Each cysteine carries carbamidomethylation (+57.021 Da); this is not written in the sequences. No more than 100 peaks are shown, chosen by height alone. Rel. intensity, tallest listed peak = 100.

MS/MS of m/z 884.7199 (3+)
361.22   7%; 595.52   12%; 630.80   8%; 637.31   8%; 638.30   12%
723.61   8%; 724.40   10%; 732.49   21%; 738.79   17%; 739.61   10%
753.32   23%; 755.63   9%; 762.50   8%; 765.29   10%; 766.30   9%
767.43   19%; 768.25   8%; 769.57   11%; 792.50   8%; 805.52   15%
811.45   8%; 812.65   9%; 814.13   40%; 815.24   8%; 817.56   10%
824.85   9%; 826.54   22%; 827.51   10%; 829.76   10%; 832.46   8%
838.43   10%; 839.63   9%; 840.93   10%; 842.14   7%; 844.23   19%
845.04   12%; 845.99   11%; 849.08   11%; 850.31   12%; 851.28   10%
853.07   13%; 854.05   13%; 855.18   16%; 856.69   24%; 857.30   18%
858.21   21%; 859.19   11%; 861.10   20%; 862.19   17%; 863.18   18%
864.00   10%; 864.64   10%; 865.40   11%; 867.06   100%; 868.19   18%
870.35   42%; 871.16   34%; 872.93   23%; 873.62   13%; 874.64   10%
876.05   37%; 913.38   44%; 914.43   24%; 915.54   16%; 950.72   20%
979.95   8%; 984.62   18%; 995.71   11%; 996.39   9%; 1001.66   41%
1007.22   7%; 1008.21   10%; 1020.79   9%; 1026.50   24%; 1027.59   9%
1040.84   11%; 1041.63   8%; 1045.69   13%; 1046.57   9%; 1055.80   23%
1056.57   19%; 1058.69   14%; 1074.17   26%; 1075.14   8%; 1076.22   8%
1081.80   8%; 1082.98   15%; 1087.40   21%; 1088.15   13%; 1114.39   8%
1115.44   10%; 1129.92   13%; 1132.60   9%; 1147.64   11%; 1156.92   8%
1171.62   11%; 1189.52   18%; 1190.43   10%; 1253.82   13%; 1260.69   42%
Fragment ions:
638.30 y5
753.32 y6 +D
913.38 y7 +C
1026.50 y8 +L
1189.52 y9 +Y
858.21 y13²⁺
1045.69 y16²⁺ +VYL
732.49 b12²⁺
814.13 b13²⁺ +Y
870.35 b14²⁺ +L
950.72 b15²⁺ +C
1008.21 b16²⁺ +D
1058.69 b17²⁺ +T
1253.82 b20²⁺ +M[+15.9949]NE
723.61 b12-H2O²⁺
1027.59 y8 13C
1190.43 y9 13C
Potential peptides:
* GNYDLVYLHCEVYLCDTM[+15.9949]NEK - confident
Mods: oxidation on M18
Chemical formula: C114H170N28O39S3
Calculated monoisotopic mass: 2651.1342 Da
Error: +1.4 ppm
Intensity explained: 22%
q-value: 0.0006
Protein match: Uromodulin (UMOD, P07911)
Termini: one end was not made by the enzyme

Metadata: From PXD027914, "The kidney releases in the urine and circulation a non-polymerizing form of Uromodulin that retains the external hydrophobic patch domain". The sample derives from Homo sapiens. Recorded for this sample: method: Orbitrap Fusion Lumos, trypsin digest, CID. The protease used was trypsin. Fragmentation type: CID. Low-resolution MS/MS; allow 0.5 m/z on fragment masses.